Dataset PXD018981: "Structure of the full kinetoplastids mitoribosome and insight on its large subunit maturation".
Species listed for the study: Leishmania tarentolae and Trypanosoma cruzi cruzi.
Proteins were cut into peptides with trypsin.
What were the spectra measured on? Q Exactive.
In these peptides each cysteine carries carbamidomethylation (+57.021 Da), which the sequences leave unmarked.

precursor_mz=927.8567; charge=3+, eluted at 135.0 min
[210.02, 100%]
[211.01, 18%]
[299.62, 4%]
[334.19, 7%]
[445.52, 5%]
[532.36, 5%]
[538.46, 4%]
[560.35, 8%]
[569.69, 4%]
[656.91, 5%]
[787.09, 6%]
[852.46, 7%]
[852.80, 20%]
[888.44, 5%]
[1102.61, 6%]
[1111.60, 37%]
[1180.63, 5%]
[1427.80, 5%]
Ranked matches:
* ILPVHPAAEDTPIDAGVTQLLREVVK (tentative)
Observed mass: 2780.548 Da
Peak labels:
[210.02, 100%] [unknown]
[211.01, 18%] [unknown]
[299.62, 4%] [unknown]
[334.19, 7%] [internal PVH]
[445.52, 5%] [unknown]
[532.36, 5%] [a5]
[538.46, 4%] [unknown]
[560.35, 8%] [b5]
[569.69, 4%] [unknown]
[656.91, 5%] [y12^2]
[787.09, 6%] [unknown]
[852.46, 7%] [unknown]
[852.80, 20%] [unknown]
[888.44, 5%] [unknown]
[1102.61, 6%] [y21-H2O^2]
[1111.60, 37%] [y21^2]
[1180.63, 5%] [unknown]
[1427.80, 5%] [y13]